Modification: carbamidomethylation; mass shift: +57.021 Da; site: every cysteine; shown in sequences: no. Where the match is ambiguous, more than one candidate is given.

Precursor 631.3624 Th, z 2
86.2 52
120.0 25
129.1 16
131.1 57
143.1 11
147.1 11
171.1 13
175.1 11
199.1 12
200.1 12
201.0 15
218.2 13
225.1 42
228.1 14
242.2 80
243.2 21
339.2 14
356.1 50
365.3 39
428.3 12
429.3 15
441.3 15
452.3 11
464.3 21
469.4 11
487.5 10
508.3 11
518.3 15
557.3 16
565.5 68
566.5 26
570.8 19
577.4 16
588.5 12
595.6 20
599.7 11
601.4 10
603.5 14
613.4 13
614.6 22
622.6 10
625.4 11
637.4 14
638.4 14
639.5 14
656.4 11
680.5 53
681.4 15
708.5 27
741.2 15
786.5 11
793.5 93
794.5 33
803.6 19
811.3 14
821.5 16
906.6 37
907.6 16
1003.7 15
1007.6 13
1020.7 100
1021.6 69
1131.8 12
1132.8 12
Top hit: LQNLLDTVFAK
Confidence: firm
PTMs: none | Formula: C58H96N14O17 | Precursor mass error: +1.9 ppm | Protein match: PGAP1 family protein (TGME49_205040, S8GDV6) | Residues: 747-757 | Measured neutral mass: 1260.710 Da
Ion assignments: 120.0: immonium F, 129.1: y1-H2O, 147.1: y1, 218.2: y2, 225.1: b2-NH3, 242.2: b2, 339.2: b3-NH3, 356.1: b3, 365.3: y3, 441.3: a4, 452.3: b4-NH3, 464.3: y4, 469.4: b4, 565.5: y5, 566.5: y5 13C, 622.6: precursor-H2O^2, 680.5: y6, 681.4: y6 13C, 793.5: y7, 794.5: y7 13C, 906.6: y8, 907.6: y8 13C, 1020.7: y9, 1021.6: y9 13C

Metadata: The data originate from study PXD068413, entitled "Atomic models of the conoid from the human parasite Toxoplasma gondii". The sample derives from Toxoplasma gondii. Proteins were cut into peptides with trypsin. Data were collected on Orbitrap Eclipse. Low-resolution MS/MS; allow 0.5 m/z on fragment masses.